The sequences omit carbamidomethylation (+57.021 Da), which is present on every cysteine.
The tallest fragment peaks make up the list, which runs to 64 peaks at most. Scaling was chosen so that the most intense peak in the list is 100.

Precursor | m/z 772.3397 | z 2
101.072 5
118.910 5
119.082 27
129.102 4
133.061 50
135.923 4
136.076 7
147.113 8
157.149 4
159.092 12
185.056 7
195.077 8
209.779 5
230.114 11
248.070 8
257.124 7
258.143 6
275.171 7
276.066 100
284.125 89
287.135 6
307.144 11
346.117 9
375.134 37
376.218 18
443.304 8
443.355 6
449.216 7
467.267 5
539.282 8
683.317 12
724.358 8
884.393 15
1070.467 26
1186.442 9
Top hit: DCVVWCNAYTQK (prob. 0.99)
Modifications: only the fixed ones | Theoretical neutral mass: 1542.6595 Da | Precursor error: +3.4 ppm | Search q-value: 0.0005 | Residues the ladder does not order: D1-C2, N7-A8
Fragment assignments: {"147.113": "y1", "275.171": "y2", "376.218": "y3", "539.282": "y4", "724.358": "y6", "884.393": "y7", "1070.467": "y8", "276.066": "b2", "375.134": "b3", "129.102": "y1-H2O", "258.143": "y2-NH3", "248.070": "a2", "230.114": "int. TQ", "346.117": "int. CNA", "101.072": "Q immonium", "136.076": "Y immonium", "159.092": "W immonium"}

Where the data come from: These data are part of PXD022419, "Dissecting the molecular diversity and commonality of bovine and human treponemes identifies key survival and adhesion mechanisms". Conditions of this sample: material: cell pellet. Cleaved with trypsin. The experiment used Q Exactive as its mass spectrometer.